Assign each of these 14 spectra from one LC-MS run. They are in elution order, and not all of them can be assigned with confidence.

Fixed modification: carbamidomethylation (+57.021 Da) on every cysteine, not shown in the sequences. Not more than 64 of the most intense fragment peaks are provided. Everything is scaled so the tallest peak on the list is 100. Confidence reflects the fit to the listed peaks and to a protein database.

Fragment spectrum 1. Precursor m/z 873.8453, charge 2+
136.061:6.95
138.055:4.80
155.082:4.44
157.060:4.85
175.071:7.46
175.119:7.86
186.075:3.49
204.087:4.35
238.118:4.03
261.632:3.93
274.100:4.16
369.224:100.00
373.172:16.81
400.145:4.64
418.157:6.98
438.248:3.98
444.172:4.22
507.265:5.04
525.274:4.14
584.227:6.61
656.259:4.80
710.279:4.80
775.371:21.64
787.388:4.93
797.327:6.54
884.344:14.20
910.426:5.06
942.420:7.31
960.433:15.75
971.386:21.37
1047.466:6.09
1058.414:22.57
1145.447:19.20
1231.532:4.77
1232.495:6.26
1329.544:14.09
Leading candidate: ASDSGPSSSSSSSSS(ph)PPR
Conf.: fairly confident
Measured neutral mass: 1745.676 Da
Annotation: 175.12 -> y1 | 369.22 -> y3 | 710.28 -> y6 | 797.33 -> y7 | 884.34 -> y8 | 971.39 -> y9 | 1058.41 -> y10 | 1145.45 -> y11 | 1232.50 -> y12 | 1329.54 -> y13 | 274.10 -> b3 | 418.16 -> b5 | 438.25 -> y4-H3PO4 | 525.27 -> y5-H3PO4 | 960.43 -> y10-H3PO4 | 1047.47 -> y11-H3PO4 | 1231.53 -> y13-H3PO4 | 656.26 -> y13-H2O 2+ | 400.15 -> b5-H2O | 584.23 -> b7-H2O | 155.08 -> internal GP | 157.06 -> internal SS-H2O | 175.07 -> internal SS

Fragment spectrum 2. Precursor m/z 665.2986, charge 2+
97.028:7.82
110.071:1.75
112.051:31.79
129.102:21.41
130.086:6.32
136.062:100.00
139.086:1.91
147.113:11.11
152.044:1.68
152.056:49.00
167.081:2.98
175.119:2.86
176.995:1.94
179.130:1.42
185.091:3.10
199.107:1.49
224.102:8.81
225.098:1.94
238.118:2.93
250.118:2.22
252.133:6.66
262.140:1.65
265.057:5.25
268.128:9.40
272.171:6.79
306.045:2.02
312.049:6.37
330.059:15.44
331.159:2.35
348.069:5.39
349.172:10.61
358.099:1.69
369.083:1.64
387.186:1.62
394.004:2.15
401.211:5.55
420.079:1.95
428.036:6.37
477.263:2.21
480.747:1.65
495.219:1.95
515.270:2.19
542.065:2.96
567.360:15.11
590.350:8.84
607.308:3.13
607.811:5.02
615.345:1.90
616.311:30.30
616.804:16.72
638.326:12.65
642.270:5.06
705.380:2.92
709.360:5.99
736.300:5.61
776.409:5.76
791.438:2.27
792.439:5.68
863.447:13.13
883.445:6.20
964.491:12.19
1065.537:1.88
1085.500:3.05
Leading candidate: S(ph)PTTSADLKSDK
Conf.: confident
Measured neutral mass: 1328.583 Da
Annotation: 147.11 -> y1 | 262.14 -> y2 | 349.17 -> y3 | 477.26 -> y4 | 590.35 -> y5 | 705.38 -> y6 | 776.41 -> y7 | 863.45 -> y8 | 964.49 -> y9 | 1065.54 -> y10 | 265.06 -> b2 | 129.10 -> y1-H2O | 130.09 -> y1-NH3 | 331.16 -> y3-H2O | 167.08 -> b2-H3PO4 | 268.13 -> b3-H3PO4 | 642.27 -> b7-H3PO4 | 883.45 -> b9-H3PO4 | 1085.50 -> b11-H3PO4 | 616.31 -> precursor-H3PO4 2+ | 387.19 -> internal PTTS

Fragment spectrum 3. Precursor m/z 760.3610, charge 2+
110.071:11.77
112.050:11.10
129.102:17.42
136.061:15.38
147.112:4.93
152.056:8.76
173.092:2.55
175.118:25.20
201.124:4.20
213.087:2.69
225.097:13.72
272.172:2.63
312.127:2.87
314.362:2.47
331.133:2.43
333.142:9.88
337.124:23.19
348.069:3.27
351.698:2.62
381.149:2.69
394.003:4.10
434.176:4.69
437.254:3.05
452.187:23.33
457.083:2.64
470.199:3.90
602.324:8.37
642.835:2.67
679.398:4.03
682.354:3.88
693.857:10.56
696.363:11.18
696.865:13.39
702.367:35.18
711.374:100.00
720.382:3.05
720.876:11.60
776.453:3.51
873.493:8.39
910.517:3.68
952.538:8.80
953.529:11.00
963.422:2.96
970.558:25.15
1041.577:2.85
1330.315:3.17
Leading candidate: HSSS(ph)APPPPPPGRR
Conf.: fairly confident
Runners-up: HSS(ph)SAPPPPPPGRR [doubtful]
Measured neutral mass: 1518.707 Da
Annotation (top candidate): 175.12 -> y1 | 679.40 -> y6 | 776.45 -> y7 | 873.49 -> y8 | 437.25 -> y8 2+ | 970.56 -> y9 | 1041.58 -> y10 | 225.10 -> b2 | 312.13 -> b3 | 953.53 -> y9-NH3 | 642.84 -> y13-H3PO4 2+ | 381.15 -> b4-H3PO4 | 452.19 -> b5-H3PO4 | 711.37 -> precursor-H3PO4 2+ | 110.07 -> imm H

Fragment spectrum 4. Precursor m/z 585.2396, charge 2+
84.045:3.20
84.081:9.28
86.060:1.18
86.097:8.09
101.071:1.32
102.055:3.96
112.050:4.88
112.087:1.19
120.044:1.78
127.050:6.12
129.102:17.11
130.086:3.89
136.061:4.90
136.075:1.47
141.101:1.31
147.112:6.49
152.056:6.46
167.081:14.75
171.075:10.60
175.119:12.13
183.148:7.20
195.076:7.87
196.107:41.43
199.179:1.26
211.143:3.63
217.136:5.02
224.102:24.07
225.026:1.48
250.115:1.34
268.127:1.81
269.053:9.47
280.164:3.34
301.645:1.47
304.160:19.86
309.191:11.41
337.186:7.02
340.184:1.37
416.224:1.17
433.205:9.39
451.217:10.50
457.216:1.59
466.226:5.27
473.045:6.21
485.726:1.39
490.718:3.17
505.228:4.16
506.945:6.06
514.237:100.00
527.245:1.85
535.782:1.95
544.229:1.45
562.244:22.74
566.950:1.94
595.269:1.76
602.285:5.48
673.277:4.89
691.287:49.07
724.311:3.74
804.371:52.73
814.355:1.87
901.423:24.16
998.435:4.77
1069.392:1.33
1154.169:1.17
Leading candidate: TS(ph)PLEEEER
Conf.: confident
Source protein: Apoptotic chromatin condensation inducer in the nucleus (ACIN1, A0A1D5QZ94)
Measured neutral mass: 1168.465 Da
Annotation: 175.12 -> y1 | 304.16 -> y2 | 433.21 -> y3 | 562.24 -> y4 | 691.29 -> y5 | 804.37 -> y6 | 901.42 -> y7 | 451.22 -> y7 2+ | 269.05 -> b2 | 544.23 -> y4-H2O | 673.28 -> y5-H2O | 485.73 -> y8-H3PO4 2+ | 171.08 -> b2-H3PO4 | 268.13 -> b3-H3PO4 | 340.18 -> internal PLE | 84.05 -> imm E-H2O | 86.10 -> imm L/I | 102.06 -> imm E | 112.09 -> imm R-NH3

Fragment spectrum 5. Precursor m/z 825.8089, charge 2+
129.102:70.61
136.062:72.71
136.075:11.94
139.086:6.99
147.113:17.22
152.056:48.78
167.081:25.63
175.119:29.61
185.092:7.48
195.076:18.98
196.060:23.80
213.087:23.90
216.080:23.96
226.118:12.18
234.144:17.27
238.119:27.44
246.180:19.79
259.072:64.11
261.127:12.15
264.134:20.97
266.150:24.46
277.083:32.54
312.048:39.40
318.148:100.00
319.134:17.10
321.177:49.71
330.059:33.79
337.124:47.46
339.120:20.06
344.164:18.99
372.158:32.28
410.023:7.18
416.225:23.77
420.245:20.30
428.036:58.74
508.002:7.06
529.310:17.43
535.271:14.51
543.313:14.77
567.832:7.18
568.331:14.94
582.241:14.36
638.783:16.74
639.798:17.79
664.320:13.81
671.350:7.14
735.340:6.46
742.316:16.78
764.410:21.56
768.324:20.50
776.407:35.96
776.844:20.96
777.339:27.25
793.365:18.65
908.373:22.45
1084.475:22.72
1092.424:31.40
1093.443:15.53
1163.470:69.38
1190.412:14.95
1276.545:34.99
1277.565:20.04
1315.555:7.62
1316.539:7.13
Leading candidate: EM(ox)LAS(ph)DDEEDVSSK
Conf.: confident
Measured neutral mass: 1649.603 Da
Annotation: 147.11 -> y1 | 234.14 -> y2 | 321.18 -> y3 | 420.25 -> y4 | 535.27 -> y5 | 664.32 -> y6 | 793.37 -> y7 | 908.37 -> y8 | 1190.41 -> y10 | 277.08 -> b2 | 129.10 -> y1-H2O | 1092.42 -> y10-H3PO4 | 1163.47 -> y11-H3PO4 | 582.24 -> y11-H3PO4 2+ | 1276.55 -> y12-H3PO4 | 638.78 -> y12-H3PO4 2+ | 213.09 -> b2-CH4SO | 259.07 -> b2-H2O | 372.16 -> b3-H2O

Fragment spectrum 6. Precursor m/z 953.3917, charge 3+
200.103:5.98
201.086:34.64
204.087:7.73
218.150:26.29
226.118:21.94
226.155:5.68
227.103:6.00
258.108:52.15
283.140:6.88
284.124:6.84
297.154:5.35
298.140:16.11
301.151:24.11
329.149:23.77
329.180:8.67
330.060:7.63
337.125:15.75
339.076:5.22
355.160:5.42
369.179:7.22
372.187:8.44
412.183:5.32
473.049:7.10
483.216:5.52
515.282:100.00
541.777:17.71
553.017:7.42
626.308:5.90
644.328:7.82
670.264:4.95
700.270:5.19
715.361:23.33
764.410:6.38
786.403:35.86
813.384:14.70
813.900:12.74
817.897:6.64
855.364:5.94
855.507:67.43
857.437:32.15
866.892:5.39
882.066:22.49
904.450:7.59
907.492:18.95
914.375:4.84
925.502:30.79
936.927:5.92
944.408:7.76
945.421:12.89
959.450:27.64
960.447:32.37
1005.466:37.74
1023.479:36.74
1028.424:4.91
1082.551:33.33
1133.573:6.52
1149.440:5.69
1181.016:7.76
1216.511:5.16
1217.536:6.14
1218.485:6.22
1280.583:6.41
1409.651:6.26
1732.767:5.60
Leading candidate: AEGAATEEEGT(ph)PKES(ph)EPQAAAEPAEAK
Conf.: fairly confident
Runners-up: AEGAAT(ph)EEEGTPKES(ph)EPQAAAEPAEAK [doubtful]
Measured neutral mass: 2857.153 Da
Annotation (top candidate): 218.15 -> y2 | 515.28 -> y5 | 644.33 -> y6 | 715.36 -> y7 | 786.40 -> y8 | 857.44 -> y9 | 1082.55 -> y11 | 541.78 -> y11 2+ | 1732.77 -> y16 | 866.89 -> y16 2+ | 201.09 -> b2 | 258.11 -> b3 | 329.15 -> b4 | 329.18 -> y3-H2O | 626.31 -> y6-H2O | 1409.65 -> y14-H3PO4 | 817.90 -> y16-H3PO4 2+ | 936.93 -> y18-H3PO4 2+ | 1181.02 -> y22-H3PO4 2+ | 483.22 -> b6-H2O | 1028.42 -> b11-H3PO4 | 301.15 -> a4 | 200.10 -> internal QA | 226.12 -> internal PQ | 226.16 -> internal PK | 227.10 -> internal EP | 297.15 -> internal PQA | 298.14 -> internal AEP | 355.16 -> internal EPQ | 369.18 -> internal AAEP

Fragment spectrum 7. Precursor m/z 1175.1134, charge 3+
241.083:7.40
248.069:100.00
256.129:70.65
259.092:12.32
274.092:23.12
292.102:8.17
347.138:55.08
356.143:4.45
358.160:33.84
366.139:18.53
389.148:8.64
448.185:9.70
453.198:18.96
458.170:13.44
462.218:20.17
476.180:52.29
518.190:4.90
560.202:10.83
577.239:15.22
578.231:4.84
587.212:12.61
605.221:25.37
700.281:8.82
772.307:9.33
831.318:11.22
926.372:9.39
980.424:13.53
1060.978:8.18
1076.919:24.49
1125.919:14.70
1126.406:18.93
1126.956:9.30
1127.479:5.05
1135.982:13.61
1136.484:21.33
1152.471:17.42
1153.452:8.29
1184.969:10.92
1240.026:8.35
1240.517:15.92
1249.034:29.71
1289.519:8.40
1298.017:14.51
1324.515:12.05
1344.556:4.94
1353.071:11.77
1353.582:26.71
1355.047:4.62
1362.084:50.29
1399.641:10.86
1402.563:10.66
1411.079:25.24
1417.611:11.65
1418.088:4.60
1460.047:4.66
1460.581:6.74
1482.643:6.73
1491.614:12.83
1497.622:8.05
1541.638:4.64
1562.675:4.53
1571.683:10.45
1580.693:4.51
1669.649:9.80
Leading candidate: SCVEEPEPEPEATEGDGDKKGNAEGS(ph)S(ph)DEEGK
Conf.: fairly confident
Measured neutral mass: 3522.318 Da
Annotation: 462.22 -> y4 | 577.24 -> y5 | 1460.05 -> y27 2+ | 248.07 -> b2 | 347.14 -> b3 | 476.18 -> b4 | 605.22 -> b5 | 831.32 -> b7 | 1497.62 -> y14-H3PO4 | 1184.97 -> y23-H3PO4 2+ | 1411.08 -> y27-H3PO4 2+ | 458.17 -> b4-H2O | 587.21 -> b5-H2O | 448.19 -> a4 | 356.14 -> internal EEP | 358.16 -> internal VEE | 389.15 -> internal CVE | 453.20 -> internal EPEP | 518.19 -> internal CVEE

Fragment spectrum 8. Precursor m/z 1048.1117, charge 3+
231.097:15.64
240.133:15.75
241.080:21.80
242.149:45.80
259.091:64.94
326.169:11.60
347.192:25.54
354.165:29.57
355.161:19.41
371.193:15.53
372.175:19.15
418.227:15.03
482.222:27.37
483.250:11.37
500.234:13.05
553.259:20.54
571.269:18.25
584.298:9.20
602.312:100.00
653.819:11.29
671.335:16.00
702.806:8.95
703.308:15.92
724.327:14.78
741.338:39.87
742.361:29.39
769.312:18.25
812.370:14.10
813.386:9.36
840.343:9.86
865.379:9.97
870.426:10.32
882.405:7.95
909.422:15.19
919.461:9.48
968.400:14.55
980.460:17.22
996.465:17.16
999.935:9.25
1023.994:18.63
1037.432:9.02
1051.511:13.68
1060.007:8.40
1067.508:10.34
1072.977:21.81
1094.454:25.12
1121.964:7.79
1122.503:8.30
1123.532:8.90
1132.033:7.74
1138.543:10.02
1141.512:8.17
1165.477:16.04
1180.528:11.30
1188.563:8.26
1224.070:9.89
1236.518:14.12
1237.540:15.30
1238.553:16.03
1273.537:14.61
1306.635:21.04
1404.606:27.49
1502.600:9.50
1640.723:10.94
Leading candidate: EELQANGSAPAADKEEPAAAGS(ph)GAAS(ph)PSAAEK
Conf.: confident
Source protein: Myristoylated alanine-rich C-kinase substrate (MARCKS, A0A1D5Q102)
Measured neutral mass: 3141.313 Da
Annotation: 347.19 -> y3 | 418.23 -> y4 | 602.31 -> y6 | 769.31 -> y7 | 840.34 -> y8 | 968.40 -> y10 | 1121.96 -> y23 2+ | 259.09 -> b2 | 372.18 -> b3 | 500.23 -> b4 | 571.27 -> b5 | 1640.72 -> b16 | 584.30 -> y6-H2O | 671.34 -> y7-H3PO4 | 870.43 -> y10-H3PO4 | 1037.43 -> y11-H3PO4 | 1094.45 -> y12-H3PO4 | 1165.48 -> y13-H3PO4 | 1236.52 -> y14-H3PO4 | 1404.61 -> y16-H3PO4 | 702.81 -> y16-H3PO4 2+ | 1072.98 -> y23-H3PO4 2+ | 1180.53 -> y26-H3PO4 2+ | 241.08 -> b2-H2O | 354.17 -> b3-H2O | 482.22 -> b4-H2O | 553.26 -> b5-H2O | 724.33 -> b7-H2O | 1122.50 -> b12-NH3 | 231.10 -> a2 | 240.13 -> internal APA | 242.15 -> internal LQ | 355.16 -> internal PAAD | 371.19 -> internal ELQ | 483.25 -> internal PAADK

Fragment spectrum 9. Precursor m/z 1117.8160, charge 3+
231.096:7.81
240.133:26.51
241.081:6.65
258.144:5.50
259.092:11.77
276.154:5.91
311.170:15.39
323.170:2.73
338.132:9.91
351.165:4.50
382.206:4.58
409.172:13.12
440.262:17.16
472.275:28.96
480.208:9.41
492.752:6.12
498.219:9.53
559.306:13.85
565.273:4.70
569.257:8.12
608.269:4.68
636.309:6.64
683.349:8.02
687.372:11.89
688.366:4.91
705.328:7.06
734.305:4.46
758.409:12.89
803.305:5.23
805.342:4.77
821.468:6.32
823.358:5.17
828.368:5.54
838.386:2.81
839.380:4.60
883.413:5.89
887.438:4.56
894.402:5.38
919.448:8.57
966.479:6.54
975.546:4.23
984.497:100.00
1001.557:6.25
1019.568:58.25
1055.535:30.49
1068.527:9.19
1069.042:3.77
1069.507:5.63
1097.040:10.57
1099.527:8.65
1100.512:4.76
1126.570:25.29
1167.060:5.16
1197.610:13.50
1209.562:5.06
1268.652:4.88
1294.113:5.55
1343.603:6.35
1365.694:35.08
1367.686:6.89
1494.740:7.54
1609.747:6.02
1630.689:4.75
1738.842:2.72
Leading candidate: EEPAAAGS(ph)GAAS(ph)PSAAEKDEPAAAAPEAGASPVEK
Conf.: fairly confident
Source protein: Myristoylated alanine-rich C-kinase substrate (MARCKS, A0A1D5Q102)
Measured neutral mass: 3350.426 Da
Annotation: 276.15 -> y2 | 472.28 -> y4 | 559.31 -> y5 | 687.37 -> y7 | 758.41 -> y8 | 887.44 -> y9 | 984.50 -> y10 | 492.75 -> y10 2+ | 1055.54 -> y11 | 1126.57 -> y12 | 1197.61 -> y13 | 1268.65 -> y14 | 1365.69 -> y15 | 683.35 -> y15 2+ | 1494.74 -> y16 | 1609.75 -> y17 | 1097.04 -> y23 2+ | 259.09 -> b2 | 498.22 -> b5 | 569.26 -> b6 | 258.14 -> y2-H2O | 966.48 -> y10-H2O | 1167.06 -> y25-H3PO4 2+ | 241.08 -> b2-H2O | 338.13 -> b3-H2O | 409.17 -> b4-H2O | 480.21 -> b5-H2O | 608.27 -> b7-H2O | 823.36 -> b10-H3PO4 | 894.40 -> b11-H3PO4 | 231.10 -> a2 | 240.13 -> internal PAA | 311.17 -> internal PAAA | 382.21 -> internal PAAAA

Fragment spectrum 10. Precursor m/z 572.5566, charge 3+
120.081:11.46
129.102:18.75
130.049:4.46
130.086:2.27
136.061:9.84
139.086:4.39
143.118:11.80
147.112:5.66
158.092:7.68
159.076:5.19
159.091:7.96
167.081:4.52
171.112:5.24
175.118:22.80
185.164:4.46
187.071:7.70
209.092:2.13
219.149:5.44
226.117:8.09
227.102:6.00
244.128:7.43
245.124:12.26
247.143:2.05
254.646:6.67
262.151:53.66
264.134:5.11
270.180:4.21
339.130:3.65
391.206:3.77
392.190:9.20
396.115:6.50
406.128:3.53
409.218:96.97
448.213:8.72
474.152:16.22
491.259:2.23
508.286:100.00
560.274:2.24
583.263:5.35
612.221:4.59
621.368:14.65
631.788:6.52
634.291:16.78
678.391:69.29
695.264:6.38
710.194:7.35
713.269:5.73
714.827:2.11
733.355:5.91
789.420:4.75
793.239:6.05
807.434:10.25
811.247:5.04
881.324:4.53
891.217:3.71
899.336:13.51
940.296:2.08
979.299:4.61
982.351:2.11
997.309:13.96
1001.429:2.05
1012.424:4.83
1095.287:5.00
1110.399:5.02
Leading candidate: DKS(ph)DS(ph)DTEGLVFSR
Conf.: fairly confident
Measured neutral mass: 1714.648 Da
Annotation: 175.12 -> y1 | 262.15 -> y2 | 409.22 -> y3 | 508.29 -> y4 | 254.65 -> y4 2+ | 621.37 -> y5 | 678.39 -> y6 | 807.43 -> y7 | 244.13 -> b2 | 1095.29 -> b9 | 158.09 -> y1-NH3 | 245.12 -> y2-NH3 | 391.21 -> y3-H2O | 392.19 -> y3-NH3 | 491.26 -> y4-NH3 | 789.42 -> y7-H2O | 226.12 -> b2-H2O | 227.10 -> b2-NH3 | 710.19 -> b6-H3PO4 | 811.25 -> b7-H3PO4 | 891.22 -> b7-H2O | 406.13 -> b7-H3PO4 2+ | 940.30 -> b8-H3PO4 | 997.31 -> b9-H3PO4 | 1110.40 -> b10-H3PO4 | 143.12 -> internal GL-CO | 159.08 -> internal EG-CO | 171.11 -> internal GL | 187.07 -> internal EG | 219.15 -> internal VF-CO | 247.14 -> internal VF | 270.18 -> internal GLV | 120.08 -> imm F

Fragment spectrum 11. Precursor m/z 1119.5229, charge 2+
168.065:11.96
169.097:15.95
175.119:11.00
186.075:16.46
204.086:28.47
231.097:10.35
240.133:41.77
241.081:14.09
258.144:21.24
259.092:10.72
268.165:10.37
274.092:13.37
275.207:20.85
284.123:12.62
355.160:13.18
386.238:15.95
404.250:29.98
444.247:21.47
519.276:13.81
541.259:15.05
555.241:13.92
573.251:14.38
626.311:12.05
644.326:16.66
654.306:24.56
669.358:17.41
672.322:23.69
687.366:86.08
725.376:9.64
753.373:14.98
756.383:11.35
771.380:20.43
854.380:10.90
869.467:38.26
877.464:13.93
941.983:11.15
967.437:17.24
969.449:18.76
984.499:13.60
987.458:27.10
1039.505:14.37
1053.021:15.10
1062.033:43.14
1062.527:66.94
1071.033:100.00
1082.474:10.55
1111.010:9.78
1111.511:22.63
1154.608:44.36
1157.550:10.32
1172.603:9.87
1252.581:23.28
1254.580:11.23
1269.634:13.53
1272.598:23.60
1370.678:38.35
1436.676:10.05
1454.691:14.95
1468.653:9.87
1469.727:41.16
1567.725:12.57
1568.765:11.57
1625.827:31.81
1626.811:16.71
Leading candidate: EEEKGVVTNGLDLS(ph)PADEKK
Conf.: fairly confident
Measured neutral mass: 2237.031 Da
Annotation: 275.21 -> y2 | 404.25 -> y3 | 519.28 -> y4 | 687.37 -> y6 | 1082.47 -> y9 | 1252.58 -> y11 | 259.09 -> b2 | 573.25 -> b5 | 672.32 -> b6 | 771.38 -> b7 | 386.24 -> y3-H2O | 669.36 -> y6-H2O | 756.38 -> y7-H3PO4 | 869.47 -> y8-H3PO4 | 984.50 -> y9-H3PO4 | 1154.61 -> y11-H3PO4 | 241.08 -> b2-H2O | 555.24 -> b5-H2O | 654.31 -> b6-H2O | 753.37 -> b7-H2O | 969.45 -> b9-NH3 | 1254.58 -> b12-NH3 | 231.10 -> a2 | 644.33 -> a6 | 1111.01 -> precursor-NH3 2+ | 284.12 -> internal PAD | 541.26 -> internal PADEK | 1111.51 -> precursor-NH3 2+ isotope

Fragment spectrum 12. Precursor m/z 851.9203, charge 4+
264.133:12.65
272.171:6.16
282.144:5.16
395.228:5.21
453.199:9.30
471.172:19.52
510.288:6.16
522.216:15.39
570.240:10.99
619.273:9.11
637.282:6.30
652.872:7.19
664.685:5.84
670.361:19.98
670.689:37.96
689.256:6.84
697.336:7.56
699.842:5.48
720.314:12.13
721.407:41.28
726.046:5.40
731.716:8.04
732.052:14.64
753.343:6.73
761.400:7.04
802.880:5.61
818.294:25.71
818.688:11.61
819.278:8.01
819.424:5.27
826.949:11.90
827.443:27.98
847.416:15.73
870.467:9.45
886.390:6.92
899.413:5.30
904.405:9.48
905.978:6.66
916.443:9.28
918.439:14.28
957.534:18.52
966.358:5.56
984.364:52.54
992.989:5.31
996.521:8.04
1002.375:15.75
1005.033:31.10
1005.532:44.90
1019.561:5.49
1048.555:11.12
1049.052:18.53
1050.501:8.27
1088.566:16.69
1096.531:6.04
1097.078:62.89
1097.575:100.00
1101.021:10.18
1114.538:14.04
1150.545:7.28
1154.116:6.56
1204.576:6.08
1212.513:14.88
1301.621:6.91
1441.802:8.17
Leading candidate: TPS(ph)PPEEPSPLPSPTASPNHTLAPASPAPARPR
Conf.: tentative
Runners-up: T(ph)PSPPEEPSPLPSPTASPNHTLAPASPAPARPR [tentative]
Measured neutral mass: 3403.652 Da
Annotation (top candidate): 272.17 -> y2 | 1019.56 -> y10 | 510.29 -> y10 2+ | 652.87 -> y13 2+ | 1441.80 -> y14 | 721.41 -> y14 2+ | 826.95 -> y16 2+ | 870.47 -> y17 2+ | 905.98 -> y18 2+ | 1005.03 -> y20 2+ | 670.36 -> y20 3+ | 1048.56 -> y21 2+ | 1097.08 -> y22 2+ | 731.72 -> y22 3+ | 689.26 -> b6 | 818.29 -> b7 | 1002.38 -> b9 | 1212.51 -> b11 | 996.52 -> y20-NH3 2+ | 1088.57 -> y22-NH3 2+ | 720.31 -> b7-H3PO4 | 904.41 -> b9-H3PO4 | 984.36 -> b9-H2O | 1114.54 -> b11-H3PO4 | 847.42 -> precursor-H2O 4+ | 264.13 -> internal PSP-H2O | 282.14 -> internal PSP | 395.23 -> internal PSPL | 453.20 -> internal PPEE | 637.28 -> internal PPEEPS | 732.05 -> y22 3+ isotope | 1005.53 -> y20 2+ isotope | 1049.05 -> y21 2+ isotope | 1097.58 -> y22 2+ isotope

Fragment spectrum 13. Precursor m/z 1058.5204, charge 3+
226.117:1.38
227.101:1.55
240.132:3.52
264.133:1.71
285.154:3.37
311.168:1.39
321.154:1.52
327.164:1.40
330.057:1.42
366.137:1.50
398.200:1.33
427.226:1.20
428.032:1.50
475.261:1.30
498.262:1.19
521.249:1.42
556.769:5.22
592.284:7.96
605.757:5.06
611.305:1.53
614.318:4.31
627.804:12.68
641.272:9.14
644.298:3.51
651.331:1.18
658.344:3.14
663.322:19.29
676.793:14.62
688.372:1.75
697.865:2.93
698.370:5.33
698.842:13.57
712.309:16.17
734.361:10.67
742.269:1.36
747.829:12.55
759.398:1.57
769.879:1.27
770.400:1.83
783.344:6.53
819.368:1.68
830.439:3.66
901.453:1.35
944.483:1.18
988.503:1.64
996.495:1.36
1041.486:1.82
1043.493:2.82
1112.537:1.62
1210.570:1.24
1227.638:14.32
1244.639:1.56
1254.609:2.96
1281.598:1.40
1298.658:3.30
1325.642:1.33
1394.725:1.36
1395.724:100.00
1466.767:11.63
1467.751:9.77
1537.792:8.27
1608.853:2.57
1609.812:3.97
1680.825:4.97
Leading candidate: S(ph)PPGPPEPSAAAAAAAAAAAAPAPAASAAAAAATAGAR
Conf.: fairly confident
Source protein: Guanylate cyclase soluble subunit alpha-2 (GUCY1A2, A0A5F8AA86)
Measured neutral mass: 3172.539 Da
Annotation: 475.26 -> y5 | 688.37 -> y8 | 759.40 -> y9 | 830.44 -> y10 | 988.50 -> y12 | 1227.64 -> y15 | 614.32 -> y15 2+ | 1298.66 -> y16 | 1395.72 -> y17 | 698.37 -> y17 2+ | 1466.77 -> y18 | 1537.79 -> y19 | 1608.85 -> y20 | 742.27 -> b7 | 264.13 -> b3-H3PO4 | 321.15 -> b4-H3PO4 | 644.30 -> b7-H3PO4 | 1041.49 -> b12-H3PO4 | 1112.54 -> b13-H3PO4 | 1254.61 -> b15-H3PO4 | 1325.64 -> b16-H3PO4 | 1467.75 -> b18-H3PO4 | 1609.81 -> b20-H3PO4 | 1680.83 -> b21-H3PO4 | 227.10 -> internal PE | 240.13 -> internal AAP | 285.15 -> internal AAAA | 311.17 -> internal AAAP | 327.16 -> internal PSAA | 398.20 -> internal PSAAA

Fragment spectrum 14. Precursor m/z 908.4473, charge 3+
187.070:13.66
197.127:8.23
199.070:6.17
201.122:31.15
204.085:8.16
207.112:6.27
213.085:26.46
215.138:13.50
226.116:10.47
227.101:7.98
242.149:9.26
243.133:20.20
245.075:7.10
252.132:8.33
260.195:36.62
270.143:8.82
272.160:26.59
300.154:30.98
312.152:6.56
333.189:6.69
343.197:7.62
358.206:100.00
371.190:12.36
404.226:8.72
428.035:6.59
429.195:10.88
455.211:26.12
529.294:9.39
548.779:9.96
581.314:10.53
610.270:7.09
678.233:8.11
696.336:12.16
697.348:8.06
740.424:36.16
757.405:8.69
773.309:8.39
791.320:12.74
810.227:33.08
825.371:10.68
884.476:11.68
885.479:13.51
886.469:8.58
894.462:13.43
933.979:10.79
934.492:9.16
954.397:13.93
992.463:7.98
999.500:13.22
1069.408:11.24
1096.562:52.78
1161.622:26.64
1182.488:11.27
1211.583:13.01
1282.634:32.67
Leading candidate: LEGELQAPDLELSS(ph)PGIHVEGPDIK
Conf.: leaning
Runners-up: LEGELQAPDLELS(ph)SPGIHVEGPDIK [doubtful]
Measured neutral mass: 2722.320 Da
Annotation (top candidate): 260.20 -> y2 | 529.29 -> y5 | 757.41 -> y7 | 894.46 -> y8 | 1161.62 -> y11 | 581.31 -> y11 2+ | 243.13 -> b2 | 300.15 -> b3 | 429.20 -> b4 | 215.14 -> a2 | 272.16 -> a3 | 371.19 -> internal ELQ | 455.21 -> internal PDLE

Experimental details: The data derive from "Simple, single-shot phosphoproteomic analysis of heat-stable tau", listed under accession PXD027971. Species listed for the study: Macaca mulatta and Rattus norvegicus. The study develops an antibody-free, single-shot LC-MS/MS method to profile phosphorylation across the whole heat-stable tau protein, first in young versus aged rat frontal cortex and then in rhesus macaque prefrontal cortex. Macaques of different ages, young (<18 years) and aged (>18 years), including an aged animal with known low tau phosphorylation, were analysed. Each sample was run as total lysate and after TiO2 phosphopeptide enrichment, using either DTT or TCEP reduction. Sample details: material: dorsolateral prefrontal cortex; time: 15.5 years of age; age group: young; extract: heat-stable fraction, TiO2 phosphopeptide enrichment. The proteins underwent trypsin digestion. Instrument = Q Exactive.